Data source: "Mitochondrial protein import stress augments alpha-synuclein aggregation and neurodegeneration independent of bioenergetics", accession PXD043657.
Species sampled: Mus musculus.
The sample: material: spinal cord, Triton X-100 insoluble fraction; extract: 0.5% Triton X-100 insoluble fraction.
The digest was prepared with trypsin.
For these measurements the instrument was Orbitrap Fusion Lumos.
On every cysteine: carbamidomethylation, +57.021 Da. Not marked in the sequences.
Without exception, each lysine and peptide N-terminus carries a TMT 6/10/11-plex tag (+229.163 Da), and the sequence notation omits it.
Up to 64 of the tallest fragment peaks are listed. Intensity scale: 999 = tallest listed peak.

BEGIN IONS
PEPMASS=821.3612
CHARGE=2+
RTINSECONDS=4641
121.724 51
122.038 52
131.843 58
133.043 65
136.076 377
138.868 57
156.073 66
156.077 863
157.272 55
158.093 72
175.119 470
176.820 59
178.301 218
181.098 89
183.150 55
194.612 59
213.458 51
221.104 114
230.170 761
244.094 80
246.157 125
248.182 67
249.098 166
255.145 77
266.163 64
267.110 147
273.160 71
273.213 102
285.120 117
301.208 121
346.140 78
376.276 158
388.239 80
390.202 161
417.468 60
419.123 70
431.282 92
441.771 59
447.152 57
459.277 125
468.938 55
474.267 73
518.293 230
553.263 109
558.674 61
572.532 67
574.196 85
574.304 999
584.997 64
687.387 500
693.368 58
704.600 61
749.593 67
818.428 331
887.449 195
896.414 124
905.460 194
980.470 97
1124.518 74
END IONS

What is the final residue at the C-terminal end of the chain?
Histidine (H).

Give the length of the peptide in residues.
The peptide is 12 residues long.

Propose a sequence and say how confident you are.
1. ASADLMSYCEEH - 0.99

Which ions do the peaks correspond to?
imm. C(cam) (133.043); imm. Y (136.076); y1 (156.077); cleaved tag (230.170); y2-18 (267.110); a1 (273.213); y2 (285.120); b1 (301.208); b2 (388.239); CEE internal (419.123); a3 (431.282); b3 (459.277); y4 (574.196); b4 (574.304); b5 (687.387); b6 (818.428); b7-18 (887.449); b7 (905.460)

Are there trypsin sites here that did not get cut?
No missed sites.

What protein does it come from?
Guanine nucleotide-binding protein G(I)/G(S)/G(O) subunit gamma-12 (Gng12, Q9DAS9), residues 35 to 46.

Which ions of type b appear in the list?
b1, b2, b3, b4, b5, b6 and b7.